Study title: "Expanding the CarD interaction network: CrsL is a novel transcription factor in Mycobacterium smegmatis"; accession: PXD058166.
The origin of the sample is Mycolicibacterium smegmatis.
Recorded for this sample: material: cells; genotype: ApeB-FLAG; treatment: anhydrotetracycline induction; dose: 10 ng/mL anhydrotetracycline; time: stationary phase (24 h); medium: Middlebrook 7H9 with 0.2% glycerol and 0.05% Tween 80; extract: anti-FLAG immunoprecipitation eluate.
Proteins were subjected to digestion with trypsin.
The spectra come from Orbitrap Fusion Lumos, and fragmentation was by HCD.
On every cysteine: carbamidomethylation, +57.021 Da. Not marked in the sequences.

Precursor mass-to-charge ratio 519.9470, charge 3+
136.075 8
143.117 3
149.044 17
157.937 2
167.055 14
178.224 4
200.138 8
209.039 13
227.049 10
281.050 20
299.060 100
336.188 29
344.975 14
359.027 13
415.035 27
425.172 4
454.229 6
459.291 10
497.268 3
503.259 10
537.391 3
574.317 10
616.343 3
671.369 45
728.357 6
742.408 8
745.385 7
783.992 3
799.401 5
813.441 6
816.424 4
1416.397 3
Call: NLQFIEAAPDLQAK
Probability: 99%
Mods: none | Chemical formula: C70H112N18O22 | Explained intensity: 38% | Bonds covered: 7 of 13 | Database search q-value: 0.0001 | Protein's organism: Mycolicibacterium smegmatis | Stretches of unproven order: N1-F4, L11-K14
Fragment annotation:
a2+	200.138
y6++	336.188
int(PDLQ)	454.229
y4+	459.291
b4+	503.259
y5+	574.317
b5+	616.343
y6+	671.369
b6-NH3+	728.357
y7+	742.408
b6+	745.385
b7-NH3+	799.401
y8+	813.441
b7+	816.424